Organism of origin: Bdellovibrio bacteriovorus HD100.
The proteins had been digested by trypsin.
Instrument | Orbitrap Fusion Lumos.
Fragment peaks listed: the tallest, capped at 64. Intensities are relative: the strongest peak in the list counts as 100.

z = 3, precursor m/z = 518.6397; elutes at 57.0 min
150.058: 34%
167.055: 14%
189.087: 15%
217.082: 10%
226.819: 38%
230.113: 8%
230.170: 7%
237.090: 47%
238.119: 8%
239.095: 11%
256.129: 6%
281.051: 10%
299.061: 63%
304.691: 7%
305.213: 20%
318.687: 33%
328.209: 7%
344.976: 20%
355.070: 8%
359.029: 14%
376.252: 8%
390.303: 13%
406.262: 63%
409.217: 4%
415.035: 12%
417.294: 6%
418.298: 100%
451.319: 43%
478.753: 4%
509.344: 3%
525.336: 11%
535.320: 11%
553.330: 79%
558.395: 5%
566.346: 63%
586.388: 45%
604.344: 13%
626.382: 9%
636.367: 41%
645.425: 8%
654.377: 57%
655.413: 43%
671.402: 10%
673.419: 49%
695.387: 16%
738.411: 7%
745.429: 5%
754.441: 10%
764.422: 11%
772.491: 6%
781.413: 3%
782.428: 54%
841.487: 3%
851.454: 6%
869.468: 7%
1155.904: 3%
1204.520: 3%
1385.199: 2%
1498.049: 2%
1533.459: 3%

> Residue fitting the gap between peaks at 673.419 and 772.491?
That is a gap of 99.072, so it matches valine (V) (residue mass 99.068).

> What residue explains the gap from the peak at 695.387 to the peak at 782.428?
The residue matching the gap of 87.041 is serine (S), residue mass 87.032.

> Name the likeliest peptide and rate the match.
[+304.2071]-LPASVSEDK[+304.2071], 99%

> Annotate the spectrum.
{"int. PAS-H2O": 238.119, "int. PAS": 256.129, "whole tag": 305.213, "a1": 390.303, "b1": 418.298, "y1": 451.319, "a3": 558.395, "y2": 566.346, "b3": 586.388, "a4": 645.425, "b4-H2O": 655.413, "b4": 673.419, "y3": 695.387, "b5": 772.491, "y4": 782.428}

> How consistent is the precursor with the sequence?
The calculated m/z comes out at 518.6392, for an error of +1.0 ppm.